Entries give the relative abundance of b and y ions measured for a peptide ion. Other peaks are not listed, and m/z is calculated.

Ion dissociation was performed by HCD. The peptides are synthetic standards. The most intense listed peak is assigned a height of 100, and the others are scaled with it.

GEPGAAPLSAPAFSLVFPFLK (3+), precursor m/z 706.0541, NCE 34
(147.113,21) "y1"
(187.071,14) "b2"
(260.197,28) "y2"
(412.183,10) "b5"
(483.220,19) "b6"
(504.318,100) "y4"
(633.368,8) "y11++"
(651.386,61) "y5"
(750.455,36) "y6"
(863.539,14) "y7"
(950.571,34) "y8"
(1097.639,31) "y9"
(1168.677,16) "y10"
(1265.729,28) "y11"

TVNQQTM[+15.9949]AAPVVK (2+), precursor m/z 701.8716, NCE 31
(147.113,100) "y1"
(201.123,73) "b2"
(246.181,39) "y2"
(315.166,31) "b3"
(443.225,13) "b4"
(480.763,8) "y9++"
(513.340,37) "y5"
(571.283,10) "b5"
(584.377,31) "y6"
(731.412,18) "y7"
(819.367,4) "b7"
(832.460,46) "y8"
(890.404,6) "b8"
(960.518,40) "y9"
(1088.577,10) "y10"
(1202.620,30) "y11"

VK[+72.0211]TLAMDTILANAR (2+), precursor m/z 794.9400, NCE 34
(175.119,93) "y1"
(300.192,43) "b2"
(401.239,31) "b3"
(431.236,11) "y4"
(544.320,12) "y5"
(758.452,28) "y7"
(873.479,36) "y8"
(1004.519,36) "y9"
(1075.556,60) "y10"
(1188.641,27) "y11"
(1289.688,100) "y12"

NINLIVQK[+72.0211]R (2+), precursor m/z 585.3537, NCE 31
(175.119,39) "y1"
(228.134,92) "b2"
(342.177,63) "b3"
(375.235,14) "y2"
(455.261,30) "b4"
(503.294,30) "y3"
(568.345,7) "b5"
(602.362,94) "y4"
(715.446,83) "y5"
(828.530,29) "y6"
(942.573,100) "y7"
(995.588,1) "b8"
(1055.657,2) "y8"

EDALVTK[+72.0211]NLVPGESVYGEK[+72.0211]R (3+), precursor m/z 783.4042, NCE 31
(175.119,30) "y1"
(245.077,4) "b2"
(316.114,11) "b3"
(362.685,3) "y5++"
(375.235,18) "y2"
(412.219,3) "y6++"
(415.219,2) "b7++"
(429.198,9) "b4"
(504.278,3) "y3"
(528.266,7) "b5"
(528.782,2) "b9++"
(561.299,33) "y4"
(578.316,1) "b10++"
(597.293,57) "y10++"
(629.314,5) "b6"
(646.828,5) "y11++"
(655.354,4) "b12++"
(724.362,46) "y5"
(823.431,13) "y6"
(829.430,4) "b7"
(894.457,1) "b16++"
(910.463,20) "y7"
(943.473,15) "b8"
(960.507,1) "y16++"
(987.489,3) "b18++"
(1017.049,1) "y17++"
(1056.557,13) "b9"
(1087.547,1) "b19++"
(1096.527,17) "y9"
(1155.626,7) "b10"
(1193.580,100) "y10"
(1292.648,9) "y11"
(1519.775,1) "y13"